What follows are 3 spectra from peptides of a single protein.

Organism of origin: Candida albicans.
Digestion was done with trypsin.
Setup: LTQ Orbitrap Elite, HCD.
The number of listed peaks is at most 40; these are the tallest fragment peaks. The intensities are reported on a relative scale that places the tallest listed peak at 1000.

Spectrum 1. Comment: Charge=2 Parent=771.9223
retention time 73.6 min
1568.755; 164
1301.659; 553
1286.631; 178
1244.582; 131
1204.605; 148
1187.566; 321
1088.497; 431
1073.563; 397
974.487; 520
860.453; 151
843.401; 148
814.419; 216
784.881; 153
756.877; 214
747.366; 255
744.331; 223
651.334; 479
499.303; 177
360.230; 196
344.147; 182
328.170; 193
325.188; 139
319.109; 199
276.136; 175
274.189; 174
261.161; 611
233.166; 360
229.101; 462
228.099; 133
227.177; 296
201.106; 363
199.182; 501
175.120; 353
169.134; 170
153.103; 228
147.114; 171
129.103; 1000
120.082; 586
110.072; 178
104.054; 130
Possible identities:
#1 KLPMVNLNETEVR (confidence 0.99)
Marked peaks:
1301.659 y11+
974.487 y8+
651.334 y11++
1073.563 y9+
175.120 y1+
747.366 y6+
328.170 internal-PMV
274.189 y2+
860.453 y7+
1204.605 y10+
104.054 immonium M
Apparently also in the isolation window: LIASC[+57.0215]AMPVQNGMVVHTDSER [z=3] - b2+ 227.177, y6+ 744.331, y7+ 843.401, y11+ 1244.582, y14+ 1568.755

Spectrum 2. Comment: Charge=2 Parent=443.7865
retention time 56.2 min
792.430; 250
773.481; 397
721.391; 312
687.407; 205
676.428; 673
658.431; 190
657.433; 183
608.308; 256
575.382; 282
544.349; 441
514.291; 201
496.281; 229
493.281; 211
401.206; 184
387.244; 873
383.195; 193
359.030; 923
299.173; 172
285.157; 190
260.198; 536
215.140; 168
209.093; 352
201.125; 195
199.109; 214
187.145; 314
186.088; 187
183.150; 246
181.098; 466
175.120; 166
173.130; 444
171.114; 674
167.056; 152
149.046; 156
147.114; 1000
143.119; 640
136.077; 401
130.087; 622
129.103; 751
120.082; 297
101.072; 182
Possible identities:
#1 LPTTTIIK (confidence 0.99)
Marked peaks:
147.114 y1+
387.244 y7++
129.103 y1-H2O+
676.428 y6+
130.087 y1-NH3+
260.198 y2+
773.481 y7+
575.382 y5+
183.150 a2+
496.281 b5-H2O+
514.291 b5+
401.206 internal-PTTT

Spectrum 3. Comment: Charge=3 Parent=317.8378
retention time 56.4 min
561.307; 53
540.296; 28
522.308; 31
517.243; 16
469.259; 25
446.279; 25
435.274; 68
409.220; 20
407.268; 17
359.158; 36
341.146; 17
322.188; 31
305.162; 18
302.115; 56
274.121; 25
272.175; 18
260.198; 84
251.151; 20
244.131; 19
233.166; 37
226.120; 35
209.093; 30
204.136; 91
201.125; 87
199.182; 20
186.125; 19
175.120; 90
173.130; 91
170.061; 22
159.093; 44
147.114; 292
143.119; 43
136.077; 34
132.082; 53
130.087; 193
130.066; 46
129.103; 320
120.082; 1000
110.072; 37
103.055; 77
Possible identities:
#1 FDKDWLK (confidence 0.99)
Marked peaks:
120.082 immonium F
129.103 y1-H2O+
147.114 y1+
130.087 y1-NH3+
260.198 y2+
302.115 internal-DW
561.307 y4+
159.093 immonium W
359.158 internal-DKD
274.121 internal-DW-CO
446.279 y3+
244.131 internal-DK

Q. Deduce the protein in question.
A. Genetic interactor of prohibitin 7, mitochondrial (CAALFM_C703880CA, A0A1D8PRH4).

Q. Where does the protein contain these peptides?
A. FDKDWLK (127-133), LPTTTIIK (173-180), KLPMVNLNETEVR (196-208).

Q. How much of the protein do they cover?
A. covered=28; length=308 residues; coverage=9%